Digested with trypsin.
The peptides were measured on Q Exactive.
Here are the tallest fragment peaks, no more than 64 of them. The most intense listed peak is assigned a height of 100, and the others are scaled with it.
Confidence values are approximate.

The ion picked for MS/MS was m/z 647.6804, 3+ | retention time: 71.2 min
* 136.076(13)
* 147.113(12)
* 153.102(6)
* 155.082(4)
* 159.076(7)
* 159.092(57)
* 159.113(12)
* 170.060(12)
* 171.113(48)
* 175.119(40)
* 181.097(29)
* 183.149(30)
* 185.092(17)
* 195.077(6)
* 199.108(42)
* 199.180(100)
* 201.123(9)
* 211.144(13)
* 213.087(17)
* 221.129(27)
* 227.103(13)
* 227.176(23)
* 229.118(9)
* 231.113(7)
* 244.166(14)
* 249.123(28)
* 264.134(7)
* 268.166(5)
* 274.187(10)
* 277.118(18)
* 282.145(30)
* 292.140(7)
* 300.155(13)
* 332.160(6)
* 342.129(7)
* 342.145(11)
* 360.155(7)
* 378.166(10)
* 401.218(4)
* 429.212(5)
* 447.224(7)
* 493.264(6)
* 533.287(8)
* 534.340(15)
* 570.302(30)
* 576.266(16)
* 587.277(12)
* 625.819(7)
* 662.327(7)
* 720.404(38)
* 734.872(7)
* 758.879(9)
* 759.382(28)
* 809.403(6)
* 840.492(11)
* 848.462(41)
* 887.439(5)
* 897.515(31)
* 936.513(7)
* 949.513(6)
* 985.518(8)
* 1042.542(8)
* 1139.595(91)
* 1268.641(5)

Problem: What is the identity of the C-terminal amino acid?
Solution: It is arginine (R).

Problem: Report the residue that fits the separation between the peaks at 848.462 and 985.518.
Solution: The gap comes to 137.056. The residue that fits is histidine (H), residue mass 137.059.

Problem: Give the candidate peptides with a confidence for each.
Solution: IIPTTFEPGHQGEFIVR
Reliability: confident

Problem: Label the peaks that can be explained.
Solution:
175.119	y1
274.187	y2
534.340	y4
720.404	y6
848.462	y7
985.518	y8
493.264	y8(2+)
1042.542	y9
1139.595	y10
570.302	y10(2+)
1268.641	y11
758.879	y13(2+)
809.403	y14(2+)
227.176	b2
625.819	y11-H2O(2+)
199.180	a2
282.145	internal PTT-H2O
292.140	internal PGH
300.155	internal PTT
360.155	internal TFE-H2O
378.166	internal TFE
447.224	internal PTTF
576.266	internal PTTFE